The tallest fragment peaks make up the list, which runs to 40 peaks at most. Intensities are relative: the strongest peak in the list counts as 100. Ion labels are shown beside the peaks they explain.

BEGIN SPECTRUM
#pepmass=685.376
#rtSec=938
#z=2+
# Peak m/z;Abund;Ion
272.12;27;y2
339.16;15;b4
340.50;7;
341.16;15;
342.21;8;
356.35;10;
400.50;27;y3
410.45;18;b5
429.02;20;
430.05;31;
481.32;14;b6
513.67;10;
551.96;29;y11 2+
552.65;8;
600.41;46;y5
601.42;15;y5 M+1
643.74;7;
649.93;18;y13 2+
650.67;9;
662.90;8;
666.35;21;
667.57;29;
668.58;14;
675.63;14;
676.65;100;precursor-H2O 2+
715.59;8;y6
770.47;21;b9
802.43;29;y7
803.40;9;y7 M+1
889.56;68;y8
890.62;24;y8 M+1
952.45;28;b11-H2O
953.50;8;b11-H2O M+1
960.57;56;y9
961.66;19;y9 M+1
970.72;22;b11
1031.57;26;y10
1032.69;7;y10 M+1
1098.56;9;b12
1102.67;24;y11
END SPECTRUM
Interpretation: APVAAASSDSIKPR
Reliability: 0.99
Other contenders: none close
Modifications: none; Elemental formula: C58H100N18O20; Calculated monoisotopic mass: 1368.7361 Da; Backbone bonds with an ion: 10 of 13; Measured neutral mass: 1368.737 Da

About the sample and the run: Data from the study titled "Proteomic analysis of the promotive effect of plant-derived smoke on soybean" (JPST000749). Recorded for this sample: organism: Glycine max (soybean). Cleavage enzyme: trypsin. The measurements were made on LTQ Orbitrap. Fragments were measured at unit resolution, so match them within 0.5 m/z.